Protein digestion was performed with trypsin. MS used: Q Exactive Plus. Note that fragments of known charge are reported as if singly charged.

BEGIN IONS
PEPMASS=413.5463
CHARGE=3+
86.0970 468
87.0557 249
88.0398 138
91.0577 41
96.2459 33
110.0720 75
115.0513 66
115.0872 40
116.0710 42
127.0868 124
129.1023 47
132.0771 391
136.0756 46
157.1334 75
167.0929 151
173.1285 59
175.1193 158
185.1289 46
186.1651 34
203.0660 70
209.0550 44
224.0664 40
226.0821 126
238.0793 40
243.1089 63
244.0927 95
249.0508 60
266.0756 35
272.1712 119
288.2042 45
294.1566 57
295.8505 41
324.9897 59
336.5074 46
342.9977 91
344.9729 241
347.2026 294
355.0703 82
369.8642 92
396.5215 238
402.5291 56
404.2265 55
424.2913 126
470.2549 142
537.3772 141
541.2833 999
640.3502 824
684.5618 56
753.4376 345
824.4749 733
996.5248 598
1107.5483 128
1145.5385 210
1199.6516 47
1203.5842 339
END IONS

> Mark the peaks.
175.12: y1 +R | 347.20: y3 +AT | 541.28: y4 +H(cam) | 640.35: y5 +V | 753.44: y6 +L | 824.47: y7 +A | 470.25: y8++ +D | 996.52: y9 +G | 243.11: b2 +NQ | 404.23: y7-NH3++ | 1107.55: y10-NH3 | 226.08: b2-NH3 | 87.06: a1 | 157.13: internal-AL-CO | 185.13: internal-AL | 244.09: internal-GDA | 294.16: internal-VH(cam) | 86.10: immonium L/I | 88.04: immonium D | 110.07: immonium H

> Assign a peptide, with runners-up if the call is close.
NQGDALVH(cam)ATR (strong, 85%)